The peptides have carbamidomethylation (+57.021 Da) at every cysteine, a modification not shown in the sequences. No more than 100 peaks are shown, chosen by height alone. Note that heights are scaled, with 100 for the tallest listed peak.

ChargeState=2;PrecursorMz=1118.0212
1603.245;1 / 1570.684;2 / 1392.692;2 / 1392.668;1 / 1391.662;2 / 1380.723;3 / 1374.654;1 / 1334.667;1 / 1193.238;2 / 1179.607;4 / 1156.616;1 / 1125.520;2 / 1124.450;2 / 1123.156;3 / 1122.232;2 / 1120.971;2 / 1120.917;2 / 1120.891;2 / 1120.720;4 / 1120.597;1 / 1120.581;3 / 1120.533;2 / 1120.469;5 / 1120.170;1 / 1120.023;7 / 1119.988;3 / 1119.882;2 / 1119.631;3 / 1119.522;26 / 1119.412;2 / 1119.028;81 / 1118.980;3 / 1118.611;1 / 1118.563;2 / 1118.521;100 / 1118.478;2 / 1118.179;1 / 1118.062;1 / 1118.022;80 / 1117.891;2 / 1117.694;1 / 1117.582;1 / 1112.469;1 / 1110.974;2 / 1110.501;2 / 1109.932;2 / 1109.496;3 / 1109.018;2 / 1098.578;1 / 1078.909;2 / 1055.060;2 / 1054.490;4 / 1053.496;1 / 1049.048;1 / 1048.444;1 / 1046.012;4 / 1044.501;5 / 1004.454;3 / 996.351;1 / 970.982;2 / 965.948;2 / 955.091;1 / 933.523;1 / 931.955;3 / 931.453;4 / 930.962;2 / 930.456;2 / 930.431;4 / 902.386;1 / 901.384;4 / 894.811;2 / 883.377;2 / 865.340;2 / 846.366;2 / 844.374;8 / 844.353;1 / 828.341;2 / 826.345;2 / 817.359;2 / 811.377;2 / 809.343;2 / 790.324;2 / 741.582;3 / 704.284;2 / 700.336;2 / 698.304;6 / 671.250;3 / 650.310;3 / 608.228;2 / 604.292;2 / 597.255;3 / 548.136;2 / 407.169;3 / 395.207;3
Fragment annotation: 395.207: y3 +YGR | 597.255: y5 +SD | 698.304: y6 +T | 811.377: y7 +L | 1053.496: y9 +NQ | 1334.667: y12 +PLA | 1391.662: y13 +G | 930.456: y17^2 | 844.374: b8 | 901.384: b9 +G | 1374.654: y13-NH3 | 826.345: b8-H2O | 883.377: b9-H2O | 1109.018: precursor-H2O^2 | 1109.496: precursor-NH3^2 | 1118.022: precursor^2 | 902.386: b9 M+1 | 930.962: y17^2 M+1 | 1392.668: y13 M+1
Top hit: SNSSPEELGPLANQLTSDYGR
Estimated probability: 0.90
Molecular formula: C93H147N27O37; Monoisotopic mass: 2234.0451 Da; Error: -7.7 ppm; Bond coverage: 8 of 20; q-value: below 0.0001

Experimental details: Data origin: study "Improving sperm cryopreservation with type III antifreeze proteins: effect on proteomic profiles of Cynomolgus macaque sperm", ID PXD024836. The sample: organism: Macaca fascicularis; material: sperm. Enzyme used for proteolysis: trypsin. MS instrument: timsTOF Pro.